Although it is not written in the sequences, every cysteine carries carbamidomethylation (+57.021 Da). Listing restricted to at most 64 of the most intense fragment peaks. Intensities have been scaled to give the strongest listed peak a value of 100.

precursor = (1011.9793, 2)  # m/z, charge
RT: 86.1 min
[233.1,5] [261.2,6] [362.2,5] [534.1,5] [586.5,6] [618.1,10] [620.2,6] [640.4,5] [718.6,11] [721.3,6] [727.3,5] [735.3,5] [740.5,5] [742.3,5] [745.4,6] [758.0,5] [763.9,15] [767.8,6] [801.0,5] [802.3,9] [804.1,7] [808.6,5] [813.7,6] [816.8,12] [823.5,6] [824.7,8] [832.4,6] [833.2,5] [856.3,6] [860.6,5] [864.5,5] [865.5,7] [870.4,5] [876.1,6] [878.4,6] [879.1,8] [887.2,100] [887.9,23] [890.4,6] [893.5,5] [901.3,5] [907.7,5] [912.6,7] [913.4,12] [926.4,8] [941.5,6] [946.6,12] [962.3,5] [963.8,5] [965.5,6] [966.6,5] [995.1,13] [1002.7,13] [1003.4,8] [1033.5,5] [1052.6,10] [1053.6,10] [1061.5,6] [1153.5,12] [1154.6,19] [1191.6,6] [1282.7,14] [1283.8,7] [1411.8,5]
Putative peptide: YSPYTEETSYENSLLVK
P(correct): 90%
Theoretical neutral mass: 2021.9470 Da | Mass error: -1.4 ppm | Matched intensity: 33% | Backbone bonds with an ion: 7 of 16 | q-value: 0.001 | Protein: Origin recognition complex subunit 2 (ORC2, Q13416) | Position in protein: 451-467 | Measured neutral mass: 2021.944 Da | Peptide ends: one end was not made by the enzyme
Annotated peaks:
b2-H2O	233.1
y7	802.3
b7	870.4
y15 2+	887.2
y8	965.5
prec-H2O 2+	1002.7
y9	1052.6
y10	1153.5
y11	1282.7
y11 M+1	1283.8
y12	1411.8

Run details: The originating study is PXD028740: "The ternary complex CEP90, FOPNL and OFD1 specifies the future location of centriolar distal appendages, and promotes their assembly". Species: Homo sapiens. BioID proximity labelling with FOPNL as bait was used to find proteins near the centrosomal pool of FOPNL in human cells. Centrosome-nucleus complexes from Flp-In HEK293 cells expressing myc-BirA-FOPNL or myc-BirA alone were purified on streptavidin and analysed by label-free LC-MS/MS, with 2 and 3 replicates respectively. Experimental condition: strain: HEK293 Flp-In T-REx; material: centrosome-nucleus complexes; extract: streptavidin pull-down (BioID). Proteins were cut into peptides with trypsin. Recorded with CID fragmentation (instrument: Orbitrap Fusion). Fragments were measured at unit resolution, so match them within 0.5 m/z.